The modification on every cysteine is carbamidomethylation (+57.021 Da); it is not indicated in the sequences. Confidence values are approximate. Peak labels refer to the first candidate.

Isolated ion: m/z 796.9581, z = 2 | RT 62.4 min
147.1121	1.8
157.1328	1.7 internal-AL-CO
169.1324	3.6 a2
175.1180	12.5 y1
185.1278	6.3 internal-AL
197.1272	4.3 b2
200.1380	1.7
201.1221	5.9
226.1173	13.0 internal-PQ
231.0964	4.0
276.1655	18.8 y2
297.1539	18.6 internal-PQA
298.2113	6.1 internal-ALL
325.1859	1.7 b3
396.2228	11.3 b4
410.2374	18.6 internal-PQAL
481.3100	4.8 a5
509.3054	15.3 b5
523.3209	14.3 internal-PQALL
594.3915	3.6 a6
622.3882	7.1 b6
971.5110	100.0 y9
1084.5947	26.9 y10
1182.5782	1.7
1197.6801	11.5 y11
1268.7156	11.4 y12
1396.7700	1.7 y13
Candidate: VPQALLPVAIEADTR
Confidence: firm
Alternatives: none found
Modified residues: none
Molecular formula: C71H121N19O22
Bond coverage: 7 of 14
Precursor neutral mass: 1591.902 Da
Order taken from the database: V1-P2, P7-D13

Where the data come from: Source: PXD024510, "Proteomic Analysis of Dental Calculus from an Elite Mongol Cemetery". Recorded for this sample: organism: Homo sapiens; material: dental calculus (archaeological); extract: SP3 protein extraction, trypsin digest. Peptides were produced with trypsin as the protease. Run on Q Exactive.